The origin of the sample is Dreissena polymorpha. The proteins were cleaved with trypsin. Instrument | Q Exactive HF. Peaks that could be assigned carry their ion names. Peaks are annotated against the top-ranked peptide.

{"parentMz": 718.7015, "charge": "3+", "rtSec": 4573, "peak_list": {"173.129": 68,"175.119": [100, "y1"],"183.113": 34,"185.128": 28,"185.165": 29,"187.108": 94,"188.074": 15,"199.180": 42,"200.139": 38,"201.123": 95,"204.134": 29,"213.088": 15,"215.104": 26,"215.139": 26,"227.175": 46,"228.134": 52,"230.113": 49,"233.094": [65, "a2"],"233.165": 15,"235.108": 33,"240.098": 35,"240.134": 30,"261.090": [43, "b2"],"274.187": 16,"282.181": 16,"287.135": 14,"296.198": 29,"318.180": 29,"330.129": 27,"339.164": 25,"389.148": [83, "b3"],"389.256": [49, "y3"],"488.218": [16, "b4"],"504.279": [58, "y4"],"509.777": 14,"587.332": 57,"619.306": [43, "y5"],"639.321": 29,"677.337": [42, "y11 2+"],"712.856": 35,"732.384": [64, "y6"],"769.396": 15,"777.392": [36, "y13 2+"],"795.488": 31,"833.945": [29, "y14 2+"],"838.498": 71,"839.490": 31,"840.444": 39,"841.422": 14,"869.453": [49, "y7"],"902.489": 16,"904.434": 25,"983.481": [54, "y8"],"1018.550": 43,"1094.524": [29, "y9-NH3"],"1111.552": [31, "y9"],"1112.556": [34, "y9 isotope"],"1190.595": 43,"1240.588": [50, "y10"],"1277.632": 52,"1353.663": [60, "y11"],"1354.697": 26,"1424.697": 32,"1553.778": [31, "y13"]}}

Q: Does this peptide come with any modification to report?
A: The answer is no.

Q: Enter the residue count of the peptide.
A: Peptide length = 18 residues.

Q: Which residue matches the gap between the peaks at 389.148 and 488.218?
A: The two peaks differ by 99.070; this matches valine (V), residue mass 99.068.

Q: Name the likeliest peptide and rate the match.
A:
* MEQVISILEQNHLDDLTR [almost certain]

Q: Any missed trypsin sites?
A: None present.

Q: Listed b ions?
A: b2, b3 and b4.

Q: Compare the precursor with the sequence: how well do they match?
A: Calc. m/z 718.7002, error +1.9 ppm.

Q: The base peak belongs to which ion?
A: You are looking at y1 at m/z 175.119, which corresponds to the last residue (R), charge 1+.